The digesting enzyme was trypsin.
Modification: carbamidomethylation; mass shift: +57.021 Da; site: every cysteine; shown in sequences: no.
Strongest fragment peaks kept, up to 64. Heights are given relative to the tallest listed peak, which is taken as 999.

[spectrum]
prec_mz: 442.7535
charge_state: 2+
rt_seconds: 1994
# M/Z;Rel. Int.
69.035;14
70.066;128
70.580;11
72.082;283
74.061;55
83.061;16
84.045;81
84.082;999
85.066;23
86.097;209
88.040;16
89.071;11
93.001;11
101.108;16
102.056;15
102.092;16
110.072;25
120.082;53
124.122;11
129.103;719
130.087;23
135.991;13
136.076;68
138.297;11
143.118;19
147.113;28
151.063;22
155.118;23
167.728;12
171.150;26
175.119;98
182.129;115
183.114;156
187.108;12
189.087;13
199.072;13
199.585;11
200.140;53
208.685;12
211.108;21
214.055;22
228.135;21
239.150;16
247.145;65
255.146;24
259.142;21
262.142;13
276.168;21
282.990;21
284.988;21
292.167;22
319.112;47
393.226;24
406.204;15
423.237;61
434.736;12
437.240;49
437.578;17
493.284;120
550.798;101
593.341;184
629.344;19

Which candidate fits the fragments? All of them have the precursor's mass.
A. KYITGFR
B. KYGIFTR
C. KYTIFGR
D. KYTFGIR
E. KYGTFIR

B: KYGIFTR.

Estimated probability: 0.95
Fragment ions:
- y1, 175.119
- y2, 276.168
- y3, 423.237
- y5, 593.341
- b2, 292.167
- y2-17, 259.142
- y3-17, 406.204
- a1, 101.108
- immonium T, 74.061
- immonium K-17, 84.082
- immonium L/I, 86.097
- immonium F, 120.082
- immonium Y, 136.076